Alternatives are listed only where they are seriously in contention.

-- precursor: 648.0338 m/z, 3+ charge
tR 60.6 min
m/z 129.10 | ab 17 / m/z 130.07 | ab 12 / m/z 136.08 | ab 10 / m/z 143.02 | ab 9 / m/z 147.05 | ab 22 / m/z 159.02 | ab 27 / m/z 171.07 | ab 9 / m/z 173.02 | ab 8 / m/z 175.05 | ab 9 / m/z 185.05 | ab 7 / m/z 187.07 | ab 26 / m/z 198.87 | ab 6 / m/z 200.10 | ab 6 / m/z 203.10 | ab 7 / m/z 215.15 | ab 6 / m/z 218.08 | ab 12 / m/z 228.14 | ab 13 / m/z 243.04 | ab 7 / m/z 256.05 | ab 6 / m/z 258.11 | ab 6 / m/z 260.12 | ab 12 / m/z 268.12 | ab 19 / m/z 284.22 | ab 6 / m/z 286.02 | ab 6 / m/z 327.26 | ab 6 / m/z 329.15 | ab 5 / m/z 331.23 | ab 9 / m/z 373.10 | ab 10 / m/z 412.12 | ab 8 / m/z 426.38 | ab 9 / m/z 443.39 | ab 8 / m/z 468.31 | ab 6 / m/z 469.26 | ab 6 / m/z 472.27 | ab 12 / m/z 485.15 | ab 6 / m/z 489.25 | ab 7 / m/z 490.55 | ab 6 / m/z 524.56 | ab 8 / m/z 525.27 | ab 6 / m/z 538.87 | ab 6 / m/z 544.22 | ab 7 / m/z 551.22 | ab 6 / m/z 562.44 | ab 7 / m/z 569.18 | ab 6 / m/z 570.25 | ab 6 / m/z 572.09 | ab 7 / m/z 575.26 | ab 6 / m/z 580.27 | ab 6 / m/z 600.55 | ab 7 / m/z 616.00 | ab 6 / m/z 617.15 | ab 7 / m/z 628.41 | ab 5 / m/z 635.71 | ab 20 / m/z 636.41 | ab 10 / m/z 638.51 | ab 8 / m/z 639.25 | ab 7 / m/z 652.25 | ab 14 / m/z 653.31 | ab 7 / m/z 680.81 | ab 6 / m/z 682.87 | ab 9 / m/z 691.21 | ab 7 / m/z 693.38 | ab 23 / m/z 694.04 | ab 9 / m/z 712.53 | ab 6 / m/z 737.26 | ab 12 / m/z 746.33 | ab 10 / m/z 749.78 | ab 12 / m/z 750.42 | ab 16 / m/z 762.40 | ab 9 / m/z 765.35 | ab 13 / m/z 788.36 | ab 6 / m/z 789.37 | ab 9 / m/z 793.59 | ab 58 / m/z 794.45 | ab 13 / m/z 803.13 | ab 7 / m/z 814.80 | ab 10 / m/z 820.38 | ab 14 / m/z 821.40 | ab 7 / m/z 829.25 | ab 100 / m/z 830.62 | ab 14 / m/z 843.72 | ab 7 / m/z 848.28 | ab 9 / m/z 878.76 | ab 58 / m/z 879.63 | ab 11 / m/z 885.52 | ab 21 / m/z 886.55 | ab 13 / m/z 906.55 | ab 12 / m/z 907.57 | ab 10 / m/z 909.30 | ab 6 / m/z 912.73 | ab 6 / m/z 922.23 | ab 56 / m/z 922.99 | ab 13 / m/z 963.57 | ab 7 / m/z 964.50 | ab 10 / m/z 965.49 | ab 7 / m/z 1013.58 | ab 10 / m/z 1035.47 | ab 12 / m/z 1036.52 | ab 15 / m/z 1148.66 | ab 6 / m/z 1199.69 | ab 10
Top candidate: VSVASLDAGEKPSVISAIAK (99%)
Formula: C85H148N22O29
Monoisotopic mass: 1941.0783 Da
Precursor mass error: +0.7 ppm
Matched intensity: 49%
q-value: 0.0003
Neutral mass: 1941.080 Da
Matched peaks: 129.10 [y1-H2O] | 147.05 [y1] | 159.02 [a2] | 187.07 [b2] | 200.10 [y2-H2O] | 218.08 [y2] | 258.11 [a3] | 268.12 [b3-H2O] | 286.02 [b3] | 331.23 [y3] | 443.39 [y9++] | 472.27 [y5-NH3] | 489.25 [y5] | 572.09 [y11++] | 600.55 [y12++] | 635.71 [y13++] | 693.38 [y14++] | 750.42 [y15++] | 788.36 [y8] | 793.59 [y16++] | 829.25 [y17++] | 878.76 [y18++] | 885.52 [y9] | 886.55 [y9 isotope] | 922.23 [y19++] | 1013.58 [y10] | 1199.69 [y12]

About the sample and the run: Proteins were cut into peptides with trypsin. Instrument and fragmentation method: Orbitrap Fusion, HCD. Expect fragment mass errors of up to 0.5 m/z.